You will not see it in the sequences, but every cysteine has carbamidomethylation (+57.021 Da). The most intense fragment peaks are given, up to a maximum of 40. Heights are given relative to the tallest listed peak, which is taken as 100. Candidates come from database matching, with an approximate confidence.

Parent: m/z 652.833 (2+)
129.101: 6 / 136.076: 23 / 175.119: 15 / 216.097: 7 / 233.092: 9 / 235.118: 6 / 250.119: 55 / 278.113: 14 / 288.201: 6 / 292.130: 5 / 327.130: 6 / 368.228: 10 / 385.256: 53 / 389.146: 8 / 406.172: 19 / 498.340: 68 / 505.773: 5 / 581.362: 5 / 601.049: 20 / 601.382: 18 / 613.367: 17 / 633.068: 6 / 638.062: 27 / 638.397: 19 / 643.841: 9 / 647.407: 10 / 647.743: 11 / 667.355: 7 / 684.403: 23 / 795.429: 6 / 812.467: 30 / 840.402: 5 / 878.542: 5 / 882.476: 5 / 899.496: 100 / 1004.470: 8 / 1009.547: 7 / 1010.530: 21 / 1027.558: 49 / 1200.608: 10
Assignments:
ion	m/z
immonium Y	136.076
y1+	175.119
internal QS	216.097
a2+	250.119
b2+	278.113
y2+	288.201
internal YQ	292.130
y3-NH3+	368.228
y3+	385.256
b3-NH3+	389.146
b3+	406.172
y4+	498.340
y9-NH3++	505.773
y5+	613.367
y6+	684.403
y7-NH3+	795.429
y7+	812.467
y8-NH3+	882.476
y8+	899.496
y9-H2O+	1009.547
y9-NH3+	1010.530
y9+	1027.558
Top hit: NYQSQADIPIR
Certainty: 99%
Formula: C56H89N17O19; Monoisotopic mass: 1303.6521 Da; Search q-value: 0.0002; Stretches of unproven order: N1-Y2

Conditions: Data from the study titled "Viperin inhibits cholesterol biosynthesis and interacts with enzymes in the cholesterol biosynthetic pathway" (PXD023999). The sample is from Homo sapiens. The sample: strain: HEK293T; material: cells; genotype: 3x-FLAG empty vector; treatment: anti-FLAG pull-down; extract: anti-FLAG immunoprecipitation. Enzyme used for proteolysis: trypsin. The fragmentation method was HCD, and the measurements were made on Orbitrap Fusion.